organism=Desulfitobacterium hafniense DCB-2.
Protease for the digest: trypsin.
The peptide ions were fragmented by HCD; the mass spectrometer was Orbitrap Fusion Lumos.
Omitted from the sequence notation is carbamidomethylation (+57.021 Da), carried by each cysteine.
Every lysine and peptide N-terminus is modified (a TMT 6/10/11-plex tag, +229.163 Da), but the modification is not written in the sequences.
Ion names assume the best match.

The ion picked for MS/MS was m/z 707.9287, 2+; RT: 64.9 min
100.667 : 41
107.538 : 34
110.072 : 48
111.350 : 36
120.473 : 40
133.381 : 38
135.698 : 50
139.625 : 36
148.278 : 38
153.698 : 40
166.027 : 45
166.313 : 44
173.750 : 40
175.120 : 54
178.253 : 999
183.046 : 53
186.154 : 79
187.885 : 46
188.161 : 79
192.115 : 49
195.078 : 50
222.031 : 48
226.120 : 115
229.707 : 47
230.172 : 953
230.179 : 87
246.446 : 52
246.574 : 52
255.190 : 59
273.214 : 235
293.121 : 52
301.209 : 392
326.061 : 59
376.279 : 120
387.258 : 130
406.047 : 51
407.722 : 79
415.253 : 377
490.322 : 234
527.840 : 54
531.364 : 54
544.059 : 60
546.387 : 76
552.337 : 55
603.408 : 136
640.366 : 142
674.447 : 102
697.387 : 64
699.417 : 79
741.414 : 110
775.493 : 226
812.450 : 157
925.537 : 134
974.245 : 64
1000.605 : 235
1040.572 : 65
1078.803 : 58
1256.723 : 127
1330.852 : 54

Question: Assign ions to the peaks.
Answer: cleaved tag 230.172, b(1) 301.209, b(2) 415.253, y(7) 1000.605, a(1) 273.214, y(2) 490.322, y(5) 775.493, b(6) 812.450, b(4) 640.366, y(3) 603.408, b(7) 925.537, a(2) 387.258, y(1) 376.279, b(5) 741.414, y(4) 674.447, parent-17^2 699.417

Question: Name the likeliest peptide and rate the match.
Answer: ANPQTALNK (99%)